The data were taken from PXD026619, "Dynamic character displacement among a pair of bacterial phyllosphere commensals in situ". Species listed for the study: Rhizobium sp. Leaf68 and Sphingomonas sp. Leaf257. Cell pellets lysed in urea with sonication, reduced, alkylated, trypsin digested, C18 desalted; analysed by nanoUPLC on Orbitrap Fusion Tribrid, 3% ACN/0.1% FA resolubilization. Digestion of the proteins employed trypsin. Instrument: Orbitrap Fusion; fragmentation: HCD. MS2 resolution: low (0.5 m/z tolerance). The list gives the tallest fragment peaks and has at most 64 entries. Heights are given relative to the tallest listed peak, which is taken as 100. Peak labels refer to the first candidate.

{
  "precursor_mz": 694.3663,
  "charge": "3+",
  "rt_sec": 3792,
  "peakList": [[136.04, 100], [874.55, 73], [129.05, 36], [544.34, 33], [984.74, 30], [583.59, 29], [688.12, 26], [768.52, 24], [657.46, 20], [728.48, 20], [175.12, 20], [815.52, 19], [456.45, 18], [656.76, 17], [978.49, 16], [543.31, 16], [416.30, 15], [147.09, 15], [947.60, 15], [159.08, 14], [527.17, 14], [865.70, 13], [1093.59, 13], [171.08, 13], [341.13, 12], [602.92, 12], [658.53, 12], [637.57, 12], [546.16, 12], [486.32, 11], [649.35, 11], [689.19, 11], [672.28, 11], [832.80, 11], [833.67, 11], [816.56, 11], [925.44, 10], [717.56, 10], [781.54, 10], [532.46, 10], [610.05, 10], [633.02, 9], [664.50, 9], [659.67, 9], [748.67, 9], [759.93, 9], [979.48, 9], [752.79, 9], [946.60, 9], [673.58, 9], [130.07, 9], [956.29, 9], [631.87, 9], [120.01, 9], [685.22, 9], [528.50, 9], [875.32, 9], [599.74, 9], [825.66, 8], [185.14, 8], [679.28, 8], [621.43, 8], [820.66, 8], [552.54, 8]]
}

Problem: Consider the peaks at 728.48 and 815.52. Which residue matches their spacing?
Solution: The gap equals 87.04 and corresponds to serine (S), which has a residue mass of 87.03.

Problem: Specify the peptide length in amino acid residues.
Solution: Length: 17 residues.

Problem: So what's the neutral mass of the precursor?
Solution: Taking the proton mass 1.00728 off the m/z and then multiplying by 3 gives 2080.077 Da.

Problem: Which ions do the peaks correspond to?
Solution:
175.12,y1
416.30,y3
544.34,y4
657.46,y5
728.48,y6
815.52,y7
978.49,y8
1093.59,y9
768.52,y12^2+
874.55,y14^2+
956.29,y15^2+
984.74,y16^2+
171.08,b2
552.54,b9^2+
543.31,b9-H2O^2+
136.04,Imm-Y
159.08,Imm-W
816.56,y7 isotope
979.48,y8 isotope

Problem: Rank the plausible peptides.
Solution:
1. IGYPDKWKDYSALQIQR (confident)

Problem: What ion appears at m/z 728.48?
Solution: The ion y6 gives the peak at m/z 728.48; it corresponds to the last 6 residues (ALQIQR), charge 1+.

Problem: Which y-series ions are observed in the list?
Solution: y1, y3, y4, y5, y6, y7, y8, y9, y12, y14, y15 and y16.

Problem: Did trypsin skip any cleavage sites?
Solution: The chain stayed uncut after K6 and K8, which makes 2.

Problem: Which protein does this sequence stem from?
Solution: M13 family metallopeptidase (HKX05_06450, A0A7Y7QU61, Sphingomonas sanguinis), residues 427 to 443; number of other genes with the same peptide: 3.